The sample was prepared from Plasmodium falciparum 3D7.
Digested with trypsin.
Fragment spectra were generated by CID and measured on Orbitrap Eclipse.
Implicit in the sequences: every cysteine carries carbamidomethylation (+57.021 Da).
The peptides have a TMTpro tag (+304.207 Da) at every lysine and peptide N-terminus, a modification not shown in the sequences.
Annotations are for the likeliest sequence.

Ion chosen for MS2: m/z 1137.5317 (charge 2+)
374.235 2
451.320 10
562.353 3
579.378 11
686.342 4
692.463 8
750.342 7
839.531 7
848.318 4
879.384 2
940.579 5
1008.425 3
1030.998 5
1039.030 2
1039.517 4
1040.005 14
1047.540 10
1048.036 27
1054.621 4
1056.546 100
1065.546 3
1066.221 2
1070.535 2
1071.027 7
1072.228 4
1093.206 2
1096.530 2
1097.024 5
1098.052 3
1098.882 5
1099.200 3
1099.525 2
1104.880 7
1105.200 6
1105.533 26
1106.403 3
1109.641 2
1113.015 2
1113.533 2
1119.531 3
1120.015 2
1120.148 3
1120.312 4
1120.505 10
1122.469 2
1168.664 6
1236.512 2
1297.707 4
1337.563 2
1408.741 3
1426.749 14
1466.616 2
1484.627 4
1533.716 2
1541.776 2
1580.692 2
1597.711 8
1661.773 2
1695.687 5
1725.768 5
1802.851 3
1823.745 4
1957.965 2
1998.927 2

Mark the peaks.
y1+ = 451.320, y2+ = 579.378, y3+ = 692.463, y4+ = 839.531, y5+ = 940.579, y6+ = 1054.621, y7+ = 1168.664, y8+ = 1297.707, y9+ = 1426.749, y10+ = 1541.776, y12+ = 1802.851, b4+ = 848.318, b6+ = 1106.403, b11+ = 1695.687, b12+ = 1823.745, y2-NH3+ = 562.353, y9-H2O+ = 1408.741, b4-H3PO4+ = 750.342, b5-H3PO4+ = 879.384, b6-H3PO4+ = 1008.425, b7-H3PO4+ = 1122.469, b8-H3PO4+ = 1236.512, b9-H3PO4+ = 1337.563, b10-H3PO4+ = 1484.627, b11-H3PO4+ = 1597.711, b12-H3PO4+ = 1725.768, parent-CH4SO++ = 1105.533

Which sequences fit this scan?
S(+79.97)NM(+15.99)DEENNTFIQK - firm, 99%

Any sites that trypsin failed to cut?
None present.